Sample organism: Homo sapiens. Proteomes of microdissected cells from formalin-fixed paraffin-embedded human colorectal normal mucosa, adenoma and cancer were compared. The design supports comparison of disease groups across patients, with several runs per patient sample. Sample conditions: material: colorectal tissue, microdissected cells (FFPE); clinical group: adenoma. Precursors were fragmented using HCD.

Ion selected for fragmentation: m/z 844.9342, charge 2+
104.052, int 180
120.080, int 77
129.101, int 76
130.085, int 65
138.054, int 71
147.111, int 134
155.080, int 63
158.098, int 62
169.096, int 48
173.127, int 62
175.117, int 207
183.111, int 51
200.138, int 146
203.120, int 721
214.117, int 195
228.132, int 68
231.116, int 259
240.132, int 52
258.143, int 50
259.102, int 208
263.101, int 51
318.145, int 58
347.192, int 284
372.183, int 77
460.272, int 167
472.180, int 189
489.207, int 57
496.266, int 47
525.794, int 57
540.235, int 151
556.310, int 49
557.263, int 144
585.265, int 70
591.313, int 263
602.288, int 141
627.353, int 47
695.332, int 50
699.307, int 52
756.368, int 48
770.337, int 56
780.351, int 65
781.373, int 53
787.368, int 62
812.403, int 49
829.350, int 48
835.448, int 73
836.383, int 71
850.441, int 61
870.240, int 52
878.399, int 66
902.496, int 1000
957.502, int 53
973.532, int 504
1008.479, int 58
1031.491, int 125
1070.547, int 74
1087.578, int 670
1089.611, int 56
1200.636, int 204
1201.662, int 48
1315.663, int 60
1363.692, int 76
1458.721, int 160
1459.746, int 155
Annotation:
147.111  y1 +K
347.192  y3 +AE
460.272  y4 +I
591.313  y5 +M
902.496  y8 +PTI
973.532  y9 +A
1087.578  y10 +N
1200.636  y11 +L
231.116  b2 +MV
318.145  b3 +S
489.207  b5 +GN
602.288  b6 +L
787.368  b8 +NA
129.101  y1-H2O
130.085  y1-NH3
258.143  y2-H2O
1070.547  y10-NH3
472.180  b5-NH3
585.265  b6-NH3
699.307  b7-NH3
770.337  b8-NH3
203.120  a2
169.096  AP internal
200.138  NL-CO internal
228.132  NL internal
259.102  SGN internal
372.183  SGNL internal
556.310  PTIMI internal
104.052  imm M
Peptide call: MVSGNLNAPTIMIAEK
Assignment confidence: very strong
Modified residues: none; Share of listed intensity explained: 68%; Protein: Choline dehydrogenase, mitochondrial (CHDH, Q8NE62); Protein positions: 551-566; Protein's organism: Homo sapiens